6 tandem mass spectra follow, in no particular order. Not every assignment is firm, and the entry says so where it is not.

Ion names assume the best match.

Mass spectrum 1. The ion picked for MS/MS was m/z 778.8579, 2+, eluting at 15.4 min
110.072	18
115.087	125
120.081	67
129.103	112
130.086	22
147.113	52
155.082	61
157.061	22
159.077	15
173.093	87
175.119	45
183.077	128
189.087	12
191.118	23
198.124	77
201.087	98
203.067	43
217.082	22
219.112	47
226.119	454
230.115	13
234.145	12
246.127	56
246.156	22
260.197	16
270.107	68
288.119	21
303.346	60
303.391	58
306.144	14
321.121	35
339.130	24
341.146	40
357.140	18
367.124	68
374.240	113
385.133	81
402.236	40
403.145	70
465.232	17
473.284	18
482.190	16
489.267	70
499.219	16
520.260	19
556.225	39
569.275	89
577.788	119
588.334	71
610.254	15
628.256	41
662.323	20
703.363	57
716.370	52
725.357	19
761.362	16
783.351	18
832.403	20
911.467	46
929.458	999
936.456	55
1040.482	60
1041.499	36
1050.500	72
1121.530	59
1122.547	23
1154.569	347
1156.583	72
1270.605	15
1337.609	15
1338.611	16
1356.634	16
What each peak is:
  129.103 y1-H2O
  130.086 y1-NH3
  147.113 y1
  159.077 int AS
  173.093 a2
  183.077 b2-H2O
  198.124 int PQ-CO
  201.087 b2
  203.067 int SD
  226.119 int PQ
  260.197 y2
  270.107 b3-H2O
  288.119 b3
  341.146 int DPQ
  374.240 y4
  385.133 b4-H2O
  403.145 b4
  465.232 y9++
  482.190 b5-H2O
  489.267 y5
  520.260 y10-H2O++
  556.225 int PEE(+14.02)AD
  569.275 y11-NH3++
  577.788 y11++
  628.256 b6
  703.363 y7
  832.403 y8
  929.458 y9
  1040.482 y10-NH3
  1154.569 y11
  1338.611 y13-H2O
  1356.634 y13
Hits:
#1 EASDPQPEE(+14.02)ADGGLK, probability 80%

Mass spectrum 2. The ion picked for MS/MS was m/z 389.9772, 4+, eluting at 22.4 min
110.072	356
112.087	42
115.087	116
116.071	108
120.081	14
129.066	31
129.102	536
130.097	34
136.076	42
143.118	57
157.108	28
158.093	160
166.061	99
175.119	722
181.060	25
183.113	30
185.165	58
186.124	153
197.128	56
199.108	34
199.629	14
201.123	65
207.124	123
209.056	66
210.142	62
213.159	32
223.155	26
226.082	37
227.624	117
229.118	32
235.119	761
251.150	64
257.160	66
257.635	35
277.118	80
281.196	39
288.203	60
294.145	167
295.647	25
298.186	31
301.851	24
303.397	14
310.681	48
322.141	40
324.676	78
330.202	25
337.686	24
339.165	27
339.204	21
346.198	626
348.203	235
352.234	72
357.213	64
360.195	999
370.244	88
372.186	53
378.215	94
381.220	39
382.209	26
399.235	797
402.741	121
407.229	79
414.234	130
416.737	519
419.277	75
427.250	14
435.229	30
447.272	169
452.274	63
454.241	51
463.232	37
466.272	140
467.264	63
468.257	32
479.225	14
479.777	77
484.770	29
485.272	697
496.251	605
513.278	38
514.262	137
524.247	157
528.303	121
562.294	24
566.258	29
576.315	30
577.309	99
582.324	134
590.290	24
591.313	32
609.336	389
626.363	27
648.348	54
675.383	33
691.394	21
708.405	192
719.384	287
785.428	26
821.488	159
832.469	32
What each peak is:
  110.072 immonium H
  112.087 immonium R-NH3
  120.081 b3-H2O++
  129.066 b2
  157.108 y1-H2O
  158.093 y1-NH3
  175.119 y1
  185.165 int LV-CO
  186.124 int GK
  201.123 int LD-CO
  207.124 int PH-CO
  213.159 int LV
  223.155 int HL-CO
  226.082 int D(-18.01)Q
  229.118 int LD
  235.119 int PH
  251.150 int HL
  257.160 b3
  288.203 y2
  339.165 int LD(-18.01)Q
  348.203 int PHL
  352.234 b4-H2O
  357.213 int KLD
  360.195 b7++
  370.244 b4
  381.220 b11+++
  399.235 y3-NH3
  414.234 int GKLD
  416.737 b8++
  447.272 int PHLV
  463.232 int LDPH
  466.272 b9++
  467.264 b5-H2O
  479.777 y8-NH3++
  485.272 b5
  496.251 y4-NH3
  513.278 y4
  528.303 y9-NH3++
  582.324 b6
  609.336 y5-NH3
  626.363 y5
  691.394 a7
  708.405 y6-NH3
  719.384 b7
  821.488 y7-NH3
  832.469 b8
Hits:
#1 AGKLDPHLVLD(-18.01)QLR, probability 85%
Formula: C70H117N21O19; Calculated monoisotopic mass: 1555.8835 Da; Mass error: -2.4 ppm; Order not shown by the fragments: A1-G2

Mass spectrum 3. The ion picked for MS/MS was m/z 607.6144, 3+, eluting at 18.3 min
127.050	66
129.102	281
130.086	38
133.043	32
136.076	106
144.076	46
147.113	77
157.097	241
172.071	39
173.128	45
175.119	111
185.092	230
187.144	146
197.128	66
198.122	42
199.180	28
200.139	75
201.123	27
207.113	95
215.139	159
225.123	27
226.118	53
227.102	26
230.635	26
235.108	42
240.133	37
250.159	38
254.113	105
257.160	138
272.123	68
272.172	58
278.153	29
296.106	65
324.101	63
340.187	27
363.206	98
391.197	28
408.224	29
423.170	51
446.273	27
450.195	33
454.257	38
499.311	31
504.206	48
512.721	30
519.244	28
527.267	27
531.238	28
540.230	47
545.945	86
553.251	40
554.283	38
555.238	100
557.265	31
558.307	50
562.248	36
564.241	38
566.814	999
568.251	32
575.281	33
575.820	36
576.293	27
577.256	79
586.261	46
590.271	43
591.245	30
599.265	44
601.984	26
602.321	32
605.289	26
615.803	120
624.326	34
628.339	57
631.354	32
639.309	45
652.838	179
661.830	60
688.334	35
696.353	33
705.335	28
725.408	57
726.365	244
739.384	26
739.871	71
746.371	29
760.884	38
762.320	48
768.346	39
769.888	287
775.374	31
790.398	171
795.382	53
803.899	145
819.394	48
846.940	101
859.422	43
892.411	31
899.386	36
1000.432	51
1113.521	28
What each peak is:
  157.097 a2
  175.119 y1
  185.092 b2
  198.122 int PQ-CO
  207.113 int SF-CO
  226.118 int PQ
  227.102 int PE
  235.108 int SF
  250.159 y4++
  254.113 b3-H2O
  272.123 b3
  272.172 y2
  363.206 y6++
  454.257 y8-H3PO4++
  499.311 y4
  504.206 int PSFGD
  566.814 y10-H3PO4++
  591.245 b6
  615.803 y10++
  624.326 y11-H3PO4++
  652.838 y12-H3PO4++
  725.408 y6
  769.888 y14-H3PO4++
  892.411 y7
Hits:
#1 SPSFGDPQLS(+79.97)PEARPR, probability 98%
Formula: C75H118N23O28P; Calculated monoisotopic mass: 1819.8254 Da; Mass error: -2.2 ppm; Organism: Homo sapiens; Order not shown by the fragments: S1-P2, F4-D6, P7-L9, P11-E12, A13-R14

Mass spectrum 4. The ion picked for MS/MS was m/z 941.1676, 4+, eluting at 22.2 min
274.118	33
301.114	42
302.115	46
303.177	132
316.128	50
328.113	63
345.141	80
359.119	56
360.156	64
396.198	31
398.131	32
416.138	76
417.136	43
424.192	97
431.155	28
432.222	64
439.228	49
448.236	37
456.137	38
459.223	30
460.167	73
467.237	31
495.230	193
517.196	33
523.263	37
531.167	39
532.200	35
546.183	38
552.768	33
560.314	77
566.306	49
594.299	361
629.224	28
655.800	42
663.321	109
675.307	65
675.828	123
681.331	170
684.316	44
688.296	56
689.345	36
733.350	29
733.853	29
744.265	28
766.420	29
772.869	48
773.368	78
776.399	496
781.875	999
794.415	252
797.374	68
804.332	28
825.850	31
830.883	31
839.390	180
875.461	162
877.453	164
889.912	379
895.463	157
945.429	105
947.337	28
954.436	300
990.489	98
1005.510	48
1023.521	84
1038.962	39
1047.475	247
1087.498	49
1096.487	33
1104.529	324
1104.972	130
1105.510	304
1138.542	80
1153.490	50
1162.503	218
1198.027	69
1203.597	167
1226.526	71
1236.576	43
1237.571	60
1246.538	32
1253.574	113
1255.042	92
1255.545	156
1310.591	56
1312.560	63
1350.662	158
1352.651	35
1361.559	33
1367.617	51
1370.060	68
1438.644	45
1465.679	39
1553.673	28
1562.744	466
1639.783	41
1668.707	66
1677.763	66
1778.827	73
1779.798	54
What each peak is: nothing assigned
Hits: unidentified

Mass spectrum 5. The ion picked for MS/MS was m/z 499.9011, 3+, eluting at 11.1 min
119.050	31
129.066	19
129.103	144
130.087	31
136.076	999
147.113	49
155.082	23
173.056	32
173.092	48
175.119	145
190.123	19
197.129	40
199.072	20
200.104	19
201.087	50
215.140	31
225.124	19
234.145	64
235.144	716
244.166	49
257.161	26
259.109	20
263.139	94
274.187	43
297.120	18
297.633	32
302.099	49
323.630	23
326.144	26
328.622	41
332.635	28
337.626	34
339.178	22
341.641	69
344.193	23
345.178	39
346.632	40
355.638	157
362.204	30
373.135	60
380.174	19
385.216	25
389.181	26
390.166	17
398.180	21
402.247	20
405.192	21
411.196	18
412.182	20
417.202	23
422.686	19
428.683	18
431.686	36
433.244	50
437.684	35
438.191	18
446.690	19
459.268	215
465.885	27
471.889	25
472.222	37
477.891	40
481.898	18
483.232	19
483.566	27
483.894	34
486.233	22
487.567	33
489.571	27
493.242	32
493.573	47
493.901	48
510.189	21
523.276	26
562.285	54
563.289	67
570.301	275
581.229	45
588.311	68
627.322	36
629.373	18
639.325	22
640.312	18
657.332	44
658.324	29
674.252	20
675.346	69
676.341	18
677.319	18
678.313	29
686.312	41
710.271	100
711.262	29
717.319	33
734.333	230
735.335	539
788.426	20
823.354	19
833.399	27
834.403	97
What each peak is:
  173.092 a2
  175.119 y1
  201.087 b2
  257.161 y2-NH3
  274.187 y2
  346.632 b6-H2O++
  355.638 b6++
  385.216 y3-NH3
  402.247 y3
  412.182 b7++
  446.690 b8-H2O++
  459.268 y4
  493.901 p-H2O+++
  510.189 b4
  570.301 y5-H2O
  581.229 b5
  588.311 y5
  657.332 y6-H2O
  658.324 y6-NH3
  675.346 y6
  710.271 b6
  788.426 y7
  823.354 b7
Hits:
#1 AEERAELSEGQVR + an aluminium ion in place of three protons (+23.958 Da) (site open), probability 90%

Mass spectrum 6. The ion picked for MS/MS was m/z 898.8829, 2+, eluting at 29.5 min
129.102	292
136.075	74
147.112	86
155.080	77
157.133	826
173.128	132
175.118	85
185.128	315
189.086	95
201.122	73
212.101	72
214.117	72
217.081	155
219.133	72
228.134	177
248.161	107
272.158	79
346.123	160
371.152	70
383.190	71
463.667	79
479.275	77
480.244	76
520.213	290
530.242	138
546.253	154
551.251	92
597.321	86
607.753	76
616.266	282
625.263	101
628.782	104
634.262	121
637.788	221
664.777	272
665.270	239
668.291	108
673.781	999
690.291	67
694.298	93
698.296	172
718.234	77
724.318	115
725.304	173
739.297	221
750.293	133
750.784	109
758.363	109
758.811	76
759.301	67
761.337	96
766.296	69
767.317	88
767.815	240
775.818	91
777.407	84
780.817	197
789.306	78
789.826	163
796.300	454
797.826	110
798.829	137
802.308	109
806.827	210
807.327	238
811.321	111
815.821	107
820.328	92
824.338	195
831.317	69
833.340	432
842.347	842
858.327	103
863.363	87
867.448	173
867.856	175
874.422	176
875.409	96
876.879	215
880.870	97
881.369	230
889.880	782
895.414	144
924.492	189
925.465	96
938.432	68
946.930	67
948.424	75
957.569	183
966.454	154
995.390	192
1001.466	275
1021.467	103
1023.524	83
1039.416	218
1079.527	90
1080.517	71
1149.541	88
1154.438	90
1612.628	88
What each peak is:
  157.133 a2
  185.128 b2
  189.086 int TS
  201.122 y2-H2O
  217.081 int SE
  219.133 y2
  228.134 int LN
  272.158 b3
  346.123 int SEE
  383.190 b4-H2O
  520.213 y9++
  530.242 b5
  625.263 y11-H2O++
  634.262 y11++
  664.777 b12-H2O++
  665.270 b12-NH3++
  673.781 b12++
  718.234 y6
  739.297 b13++
  758.363 b7
  780.817 b14-H2O++
  789.826 b14++
  797.826 y14-H2O++
  806.827 y14++
  807.327 y14++ isotope
  824.338 b15-H2O++
  831.317 y7
  833.340 b15++
  863.363 y15++
  889.880 p-H2O++
  895.414 b8
  948.424 b9-H2O
  966.454 b9
  1039.416 y9
  1079.527 b10
  1154.438 y10
  1612.628 y14
Hits:
#1 AISEELDHALNDMTSI and a calcium ion in place of two protons (+37.947 Da), position not fixed by the fragments, probability 90%

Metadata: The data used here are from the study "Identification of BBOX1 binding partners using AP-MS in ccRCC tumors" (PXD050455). The sample was prepared from Homo sapiens. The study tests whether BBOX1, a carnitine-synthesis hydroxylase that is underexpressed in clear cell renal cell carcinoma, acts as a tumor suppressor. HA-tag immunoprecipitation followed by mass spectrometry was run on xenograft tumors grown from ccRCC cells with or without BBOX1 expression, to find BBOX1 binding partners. Conditions of this sample: material: cell-derived xenograft tumor; extract: HA-agarose immunoprecipitate, tryptic digest. Proteolysis: trypsin. Fragmentation was carried out by HCD, with Q Exactive HF as the instrument.